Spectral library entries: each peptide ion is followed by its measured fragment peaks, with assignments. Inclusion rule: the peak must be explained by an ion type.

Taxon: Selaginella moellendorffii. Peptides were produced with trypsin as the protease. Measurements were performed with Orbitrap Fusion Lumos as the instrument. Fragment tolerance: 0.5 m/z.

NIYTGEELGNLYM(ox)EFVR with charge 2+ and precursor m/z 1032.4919
550.50 10.8 = y(4)
697.59 27.5 = y(5)
790.62 12.7 = b(7)-NH3
807.62 13.9 = b(7)
860.64 62.9 = y(6)
861.66 21.9 = y(6) M+1
902.66 11.7 = b(8)-H2O
903.61 22.5 = b(8)-NH3
904.64 10.8 = b(8)-NH3 M+1
973.75 24.2 = y(7)
974.80 15.6 = y(7) M+1
977.78 17.4 = b(9)
1087.80 34.2 = y(8)
1088.79 24.5 = y(8) M+1
1144.83 100.0 = y(9)
1145.85 65.1 = y(9) M+1
1186.87 13.6 = b(11)-H2O
1204.88 33.1 = b(11)
1205.90 21.6 = b(11) M+1
1257.91 35.2 = y(10)
1258.90 23.8 = y(10) M+1
1350.85 13.6 = b(12)-NH3
1367.88 15.1 = b(12)
1386.94 20.1 = y(11)
1388.00 19.4 = y(11) M+1
1516.01 15.5 = y(12)
1573.04 19.1 = y(13)
1574.03 13.1 = y(13) M+1
1674.12 14.4 = y(14)
1675.14 12.1 = y(14) M+1
Conf.: very high

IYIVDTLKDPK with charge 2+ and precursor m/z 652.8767
244.21 14.5 = y(2)
277.28 2.9 = b(2)
576.46 9.1 = a(5)
582.46 4.1 = y(5)-H2O
643.71 50.6 = prec-H2O²⁺
701.67 2.9 = y(6)
816.72 6.4 = y(7)
817.72 3.0 = y(7) M+1
818.72 3.0 = b(7)
915.69 5.9 = y(8)
1028.81 4.0 = y(9)
1061.83 100.0 = b(9)
1062.81 42.3 = b(9) M+1
Conf.: high

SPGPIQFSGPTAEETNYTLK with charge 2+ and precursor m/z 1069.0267
868.68 10.1 = y(7)
950.63 11.8 = b(10)-H2O
968.77 16.2 = b(10)
977.37 100.0 = y(18)²⁺
997.73 24.0 = y(8)
1025.95 26.1 = y(19)²⁺
1266.91 39.1 = y(11)
1267.92 19.8 = y(11) M+1
1323.91 57.1 = y(12)
1324.94 23.8 = y(12) M+1
1410.94 66.2 = y(13)
1411.92 46.5 = y(13) M+1
1558.16 36.9 = y(14)
1559.10 36.5 = y(14) M+1
Conf.: very high

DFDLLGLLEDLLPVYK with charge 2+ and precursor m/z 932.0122
310.35 4.4 = y(2)
378.28 2.5 = b(3)
491.34 2.4 = b(4)
506.43 84.8 = y(4)
507.44 24.4 = y(4) M+1
604.45 2.6 = b(5)
619.57 15.9 = y(5)
620.58 5.3 = y(5) M+1
661.53 2.1 = b(6)
732.69 3.7 = y(6)
733.57 2.0 = y(6) M+1
756.56 2.7 = b(7)-H2O
774.57 12.7 = b(7)
775.60 5.3 = b(7) M+1
847.69 10.4 = y(7)
848.61 4.1 = y(7) M+1
869.68 2.6 = b(8)-H2O
887.67 14.1 = b(8)
888.66 8.1 = b(8) M+1
958.73 2.3 = y(8)-H2O
976.78 23.4 = y(8)
977.82 10.9 = y(8) M+1
1016.68 8.6 = b(9)
1017.65 6.3 = b(9) M+1
1089.87 13.7 = y(9)
1090.86 10.9 = y(9) M+1
1131.83 7.0 = b(10)
1132.91 3.2 = b(10) M+1
1203.07 3.3 = y(10)
1203.87 2.5 = y(10) M+1
1226.95 4.4 = b(11)-H2O
1227.90 2.3 = b(11)-H2O M+1
1242.84 1.9 = y(11)-NH3
1244.89 29.9 = b(11)
1245.84 20.1 = b(11) M+1
1260.04 15.1 = y(11)
1260.98 12.3 = y(11) M+1
1330.04 2.1 = a(12)
1339.98 10.3 = b(12)-H2O
1357.98 100.0 = b(12)
1358.98 84.1 = b(12) M+1
1373.18 3.0 = y(12)
1554.21 5.1 = b(14)
1555.30 2.4 = b(14) M+1
1717.25 4.2 = b(15)
1718.20 5.5 = b(15) M+1
Conf.: very high